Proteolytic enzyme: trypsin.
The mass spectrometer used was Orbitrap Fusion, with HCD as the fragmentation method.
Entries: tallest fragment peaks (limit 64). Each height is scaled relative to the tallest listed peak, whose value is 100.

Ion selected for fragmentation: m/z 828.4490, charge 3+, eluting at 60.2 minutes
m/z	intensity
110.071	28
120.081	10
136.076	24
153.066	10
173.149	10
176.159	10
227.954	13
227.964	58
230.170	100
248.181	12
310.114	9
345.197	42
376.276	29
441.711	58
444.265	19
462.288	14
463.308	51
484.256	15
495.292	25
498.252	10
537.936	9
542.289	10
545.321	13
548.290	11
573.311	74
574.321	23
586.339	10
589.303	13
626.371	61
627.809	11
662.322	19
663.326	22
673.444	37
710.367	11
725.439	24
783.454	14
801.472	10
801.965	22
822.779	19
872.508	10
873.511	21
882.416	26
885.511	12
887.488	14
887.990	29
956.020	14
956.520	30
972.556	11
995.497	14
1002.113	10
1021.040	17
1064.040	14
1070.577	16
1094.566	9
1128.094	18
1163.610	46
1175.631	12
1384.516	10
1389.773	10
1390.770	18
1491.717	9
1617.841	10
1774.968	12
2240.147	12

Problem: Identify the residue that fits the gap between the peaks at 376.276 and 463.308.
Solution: The residue mass of serine (S) is 87.032, which matches the gap of 87.032.

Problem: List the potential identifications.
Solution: (+229.16)-DVEHGDIVTIGEC(+57.02)RPLSK(+229.16) (prob. 99%)

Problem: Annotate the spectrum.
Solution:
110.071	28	imm(H)
120.081	10	unassigned
136.076	24	unassigned
153.066	10	unassigned
173.149	10	unassigned
176.159	10	unassigned
227.954	13	unassigned
227.964	58	unassigned
230.170	100	cleaved tag
248.181	12	unassigned
310.114	9	HGD internal
345.197	42	b1
376.276	29	y1
441.711	58	b6++
444.265	19	b2
462.288	14	unassigned
463.308	51	y2
484.256	15	unassigned
495.292	25	y6++
498.252	10	b7++
537.936	9	unassigned
542.289	10	unassigned
545.321	13	unassigned
548.290	11	unassigned
573.311	74	b3
574.321	23	unassigned
586.339	10	unassigned
589.303	13	b9-H2O++
626.371	61	unassigned
627.809	11	unassigned
662.322	19	unassigned
663.326	22	unassigned
673.444	37	y4
710.367	11	b4
725.439	24	unassigned
783.454	14	unassigned
801.472	10	y12++
801.965	22	unassigned
822.779	19	prec-NH3+++
872.508	10	unassigned
873.511	21	unassigned
882.416	26	b6
885.511	12	unassigned
887.488	14	y14++
887.990	29	y14++ iso1
956.020	14	y15++
956.520	30	y15++ iso1
972.556	11	y6-NH3
995.497	14	b7
1002.113	10	unassigned
1021.040	17	unassigned
1064.040	14	unassigned
1070.577	16	unassigned
1094.566	9	b8
1128.094	18	unassigned
1163.610	46	unassigned
1175.631	12	y8
1384.516	10	unassigned
1389.773	10	y10
1390.770	18	unassigned
1491.717	9	unassigned
1617.841	10	unassigned
1774.968	12	unassigned
2240.147	12	unassigned